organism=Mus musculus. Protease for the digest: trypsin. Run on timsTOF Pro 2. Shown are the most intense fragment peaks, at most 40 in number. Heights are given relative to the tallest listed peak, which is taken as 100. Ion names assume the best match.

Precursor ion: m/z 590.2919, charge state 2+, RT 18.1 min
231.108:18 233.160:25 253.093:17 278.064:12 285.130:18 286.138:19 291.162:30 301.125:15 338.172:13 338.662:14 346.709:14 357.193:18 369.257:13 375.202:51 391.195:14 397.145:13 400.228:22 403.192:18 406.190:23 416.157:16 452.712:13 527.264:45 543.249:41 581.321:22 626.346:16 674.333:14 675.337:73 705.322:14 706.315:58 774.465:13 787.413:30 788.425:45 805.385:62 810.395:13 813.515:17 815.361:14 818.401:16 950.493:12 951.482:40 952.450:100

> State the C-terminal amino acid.
Lysine (K)

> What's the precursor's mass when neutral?
1178.569 Da, which is the difference m/z − 1.00728 multiplied by 2.

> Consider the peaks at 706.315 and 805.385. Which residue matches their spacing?
The spacing of 99.070 matches valine (V), whose residue mass is 99.068.

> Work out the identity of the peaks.
y3 +SGK 291.16 | y4 +D 406.19 | y5 +H 543.25 | y6 +Y 706.32 | y7 +V 805.39 | y7++ 403.19 | y8 +F 952.45 | b3 +NLF 375.20 | b3-H2O 357.19 | internal HDSG 397.15 | internal YHD 416.16

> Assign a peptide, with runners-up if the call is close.
* NLFVYHDSGK	firm

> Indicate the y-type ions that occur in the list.
y3, y4, y5, y6, y7 and y8.

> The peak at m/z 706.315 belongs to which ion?
m/z 706.315 corresponds to y6, i.e. the last 6 residues (YHDSGK), charge 1+.